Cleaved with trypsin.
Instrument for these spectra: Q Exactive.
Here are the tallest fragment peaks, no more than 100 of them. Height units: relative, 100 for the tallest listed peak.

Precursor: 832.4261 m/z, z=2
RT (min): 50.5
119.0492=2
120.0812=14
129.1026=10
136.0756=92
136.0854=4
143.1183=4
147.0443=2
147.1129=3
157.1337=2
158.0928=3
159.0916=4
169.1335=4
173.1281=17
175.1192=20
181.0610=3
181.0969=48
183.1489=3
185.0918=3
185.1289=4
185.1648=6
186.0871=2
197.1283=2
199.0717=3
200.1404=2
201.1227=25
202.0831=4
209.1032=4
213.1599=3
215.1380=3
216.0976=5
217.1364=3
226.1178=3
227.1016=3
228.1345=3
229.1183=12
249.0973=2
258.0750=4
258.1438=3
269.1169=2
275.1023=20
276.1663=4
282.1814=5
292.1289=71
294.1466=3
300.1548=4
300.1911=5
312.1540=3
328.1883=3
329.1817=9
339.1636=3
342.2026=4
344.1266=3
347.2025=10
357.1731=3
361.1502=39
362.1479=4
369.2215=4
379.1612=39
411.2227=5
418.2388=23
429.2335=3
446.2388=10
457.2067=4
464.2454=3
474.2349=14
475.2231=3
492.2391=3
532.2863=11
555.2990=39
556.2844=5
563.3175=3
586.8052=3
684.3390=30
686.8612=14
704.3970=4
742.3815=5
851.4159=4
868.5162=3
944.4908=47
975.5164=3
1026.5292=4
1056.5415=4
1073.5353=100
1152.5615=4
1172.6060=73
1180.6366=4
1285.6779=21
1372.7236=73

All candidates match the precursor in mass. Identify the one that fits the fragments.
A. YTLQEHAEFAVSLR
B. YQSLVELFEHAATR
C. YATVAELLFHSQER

Select B (YQSLVELFEHAATR). How many b and y ions match? 2 for A, 16 for B and 1 for C.

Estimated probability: 99%
Peaks accounted for: [(120.0812, "Imm-F"), (136.0756, "Imm-Y"), (158.0928, "y1-NH3"), (173.1281, "internal-SL-CO"), (175.1192, "y1"), (185.1648, "internal-LV-CO"), (201.1227, "internal-SL"), (209.1032, "internal-HA"), (213.1599, "internal-LV"), (216.0976, "internal-QS"), (229.1183, "internal-VE"), (275.1023, "b2-NH3"), (276.1663, "y2"), (282.1814, "internal-SLV-H2O"), (292.1289, "b2"), (300.1911, "internal-SLV"), (329.1817, "internal-QSL"), (342.2026, "internal-LVE"), (347.2025, "y3"), (361.1502, "b3-H2O"), (379.1612, "b3"), (418.2388, "y4"), (429.2335, "internal-SLVE"), (474.2349, "b4-H2O"), (475.2231, "b4-NH3"), (492.2391, "b4"), (555.2990, "y5"), (586.8052, "y10²⁺"), (684.3390, "y6"), (686.8612, "y12²⁺"), (742.3815, "y13-NH3²⁺"), (944.4908, "y8"), (1073.5353, "y9"), (1172.6060, "y10"), (1285.6779, "y11"), (1372.7236, "y12")]